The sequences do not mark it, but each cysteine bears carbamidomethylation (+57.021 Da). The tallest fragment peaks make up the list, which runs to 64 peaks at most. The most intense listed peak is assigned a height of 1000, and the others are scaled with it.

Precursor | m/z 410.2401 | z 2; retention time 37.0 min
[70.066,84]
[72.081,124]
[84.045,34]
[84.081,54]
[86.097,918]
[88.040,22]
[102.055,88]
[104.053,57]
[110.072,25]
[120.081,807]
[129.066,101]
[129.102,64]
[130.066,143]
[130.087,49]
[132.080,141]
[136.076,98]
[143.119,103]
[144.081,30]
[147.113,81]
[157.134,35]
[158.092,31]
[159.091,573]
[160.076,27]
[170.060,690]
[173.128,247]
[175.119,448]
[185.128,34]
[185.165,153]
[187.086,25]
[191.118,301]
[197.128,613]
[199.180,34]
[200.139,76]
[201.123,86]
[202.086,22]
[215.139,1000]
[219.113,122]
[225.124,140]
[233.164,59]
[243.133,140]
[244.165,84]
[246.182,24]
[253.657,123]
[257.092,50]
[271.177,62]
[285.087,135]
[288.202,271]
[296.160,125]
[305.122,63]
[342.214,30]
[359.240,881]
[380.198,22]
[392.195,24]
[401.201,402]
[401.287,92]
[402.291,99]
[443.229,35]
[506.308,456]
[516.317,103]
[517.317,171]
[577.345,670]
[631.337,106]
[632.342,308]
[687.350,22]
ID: EIAFAIR (very high, 98%)
Modifications: none
Formula: C38H62N10O10
Calculated monoisotopic mass: 818.4650 Da
Precursor error: +0.7 ppm
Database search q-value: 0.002
Protein's organism: Psylliodes chrysocephalus
Matched peaks:
| m/z | ion |
|---|---|
| 175.119 | y1 |
| 288.202 | y2 |
| 359.240 | y3 |
| 506.308 | y4 |
| 253.657 | y4++ |
| 577.345 | y5 |
| 243.133 | b2 |
| 158.092 | y1-NH3 |
| 271.177 | y2-NH3 |
| 342.214 | y3-NH3 |
| 225.124 | b2-H2O |
| 296.160 | b3-H2O |
| 443.229 | b4-H2O |
| 102.055 | a1 |
| 215.139 | a2 |
| 157.134 | internal IA-CO |
| 185.128 | internal IA |
| 191.118 | internal AF-CO |
| 219.113 | internal AF |
| 84.045 | imm(E-H2O) |
| 86.097 | imm(L/I) |
| 120.081 | imm(F) |

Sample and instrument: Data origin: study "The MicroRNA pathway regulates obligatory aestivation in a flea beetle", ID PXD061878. The biological source of the sample is Psylliodes chrysocephalus. Conditions of this sample: material: whole body, adult females (pool of 4). Proteolysis: trypsin. Fragmentation was carried out by HCD, with Q Exactive as the instrument.